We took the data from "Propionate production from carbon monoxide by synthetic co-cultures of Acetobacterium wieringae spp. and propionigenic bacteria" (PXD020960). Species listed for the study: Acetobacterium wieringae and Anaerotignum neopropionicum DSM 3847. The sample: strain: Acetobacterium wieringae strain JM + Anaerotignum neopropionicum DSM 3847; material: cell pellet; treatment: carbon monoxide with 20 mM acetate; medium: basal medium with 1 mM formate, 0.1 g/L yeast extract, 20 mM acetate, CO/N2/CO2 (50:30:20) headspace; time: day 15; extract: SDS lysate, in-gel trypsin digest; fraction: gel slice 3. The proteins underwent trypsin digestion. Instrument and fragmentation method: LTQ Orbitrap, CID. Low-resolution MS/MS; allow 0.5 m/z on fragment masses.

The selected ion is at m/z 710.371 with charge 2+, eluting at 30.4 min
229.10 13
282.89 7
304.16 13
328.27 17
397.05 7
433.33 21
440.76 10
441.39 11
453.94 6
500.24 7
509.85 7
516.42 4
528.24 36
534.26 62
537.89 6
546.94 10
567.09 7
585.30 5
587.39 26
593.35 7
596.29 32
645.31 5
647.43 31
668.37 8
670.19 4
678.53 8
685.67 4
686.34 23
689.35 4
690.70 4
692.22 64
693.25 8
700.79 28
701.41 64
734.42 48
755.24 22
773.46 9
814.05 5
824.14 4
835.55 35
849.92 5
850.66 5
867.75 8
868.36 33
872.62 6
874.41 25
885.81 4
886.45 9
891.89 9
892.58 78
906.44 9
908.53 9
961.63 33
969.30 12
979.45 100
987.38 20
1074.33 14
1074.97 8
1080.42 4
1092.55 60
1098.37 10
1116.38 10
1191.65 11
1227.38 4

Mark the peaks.
ion	m/z
b2	229.10
y2	304.16
b3	328.27
y3	433.33
b4	441.39
a5	500.24
b5	528.24
y4	534.26
y10²⁺	546.94
b6	585.30
y11-H2O²⁺	587.39
y11²⁺	596.29
y5	647.43
b7-H2O	668.37
b7	686.34
prec-H2O²⁺	701.41
y6	734.42
b8	773.46
y7	835.55
y8-H2O	874.41
b9	886.45
y8	892.58
y9	979.45
b10	987.38
y10	1092.55
b11	1116.38
y11	1191.65

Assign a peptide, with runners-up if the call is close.
1. DIVLSGTSITEER [0.99]

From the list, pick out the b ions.
b2, b3, b4, b5, b6, b7, b8, b9, b10 and b11.

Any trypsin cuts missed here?
It has none.